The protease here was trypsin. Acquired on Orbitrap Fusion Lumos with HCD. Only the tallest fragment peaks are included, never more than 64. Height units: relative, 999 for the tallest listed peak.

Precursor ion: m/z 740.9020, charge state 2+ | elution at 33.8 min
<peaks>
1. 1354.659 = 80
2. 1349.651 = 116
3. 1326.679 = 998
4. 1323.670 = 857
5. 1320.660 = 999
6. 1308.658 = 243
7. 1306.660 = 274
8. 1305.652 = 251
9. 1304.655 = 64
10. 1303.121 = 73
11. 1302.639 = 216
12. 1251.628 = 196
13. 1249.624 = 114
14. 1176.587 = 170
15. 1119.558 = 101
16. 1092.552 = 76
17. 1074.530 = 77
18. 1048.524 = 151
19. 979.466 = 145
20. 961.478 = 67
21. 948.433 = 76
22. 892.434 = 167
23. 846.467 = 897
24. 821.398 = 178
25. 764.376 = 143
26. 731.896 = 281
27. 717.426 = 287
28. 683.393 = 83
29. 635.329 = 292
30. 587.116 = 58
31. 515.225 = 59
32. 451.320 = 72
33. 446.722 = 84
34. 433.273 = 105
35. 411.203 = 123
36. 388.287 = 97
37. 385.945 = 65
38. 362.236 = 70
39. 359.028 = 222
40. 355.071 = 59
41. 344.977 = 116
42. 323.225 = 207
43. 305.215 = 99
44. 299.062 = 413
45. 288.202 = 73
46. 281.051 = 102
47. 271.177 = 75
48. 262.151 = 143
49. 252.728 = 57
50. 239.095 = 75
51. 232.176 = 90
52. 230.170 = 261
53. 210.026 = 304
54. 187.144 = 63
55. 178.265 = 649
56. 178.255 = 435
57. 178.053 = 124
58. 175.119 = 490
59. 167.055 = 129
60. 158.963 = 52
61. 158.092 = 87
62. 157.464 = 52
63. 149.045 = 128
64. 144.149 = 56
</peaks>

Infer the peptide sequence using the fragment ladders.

The precursor appears at m/z 740.9020 with charge 2+; its neutral mass is 1479.789 Da.

y series, read from the C-terminus, starting from water plus a proton (19.018):
y1 175.119: +156.101 = R
y2 288.202: +113.083 = L/I
y 717.426: +429.224 = unidentified residues
y 846.467: +129.041 = E
y 1048.524: +202.057 = a gap, perhaps D + S
y 1119.558: +71.034 = A
What is left from the last y ion to MH+: 361.24 = G with the terminal +304.21

b ladder, read from the N-terminal end, beginning with a proton (1.007):
b1 362.236: +361.229 = G with the terminal +304.21
b2 433.273: +71.037 = A
b4 635.329: +202.056 = a gap, perhaps D + S
b5 764.376: +129.047 = E
b6 821.398: +57.022 = G
b7 892.434: +71.036 = A
b8 979.466: +87.032 = S
b9 1092.552: +113.086 = L/I
The last b ion falls 370.23 short of MH+ minus water, which corresponds to unidentified residues

Between the cleavages of b 1092.552 and y 288.202, by the precursor mass: 101.05 = T

Sequence with mass gaps: [TMTpro]-GA(202.056 Da)EGASLTLR. L is written for L/I.

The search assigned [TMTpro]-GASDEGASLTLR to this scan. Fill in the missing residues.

SD weighs 202.059, for the gap of 202.056.
The peptide's calculated mass is 1479.785 Da.

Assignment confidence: very high
Identified fragments: 158.092 (y(1)-NH3); 175.119 (y(1)); 271.177 (y(2)-NH3); 288.202 (y(2)); 305.215 (whole tag); 362.236 (b(1)); 433.273 (b(2)); 635.329 (b(4)); 717.426 (y(7)); 731.896 (prec-H2O++); 764.376 (b(5)); 821.398 (b(6)); 846.467 (y(8)); 892.434 (b(7)); 979.466 (b(8)); 1048.524 (y(10)); 1074.530 (b(9)-H2O); 1092.552 (b(9)); 1119.558 (y(11))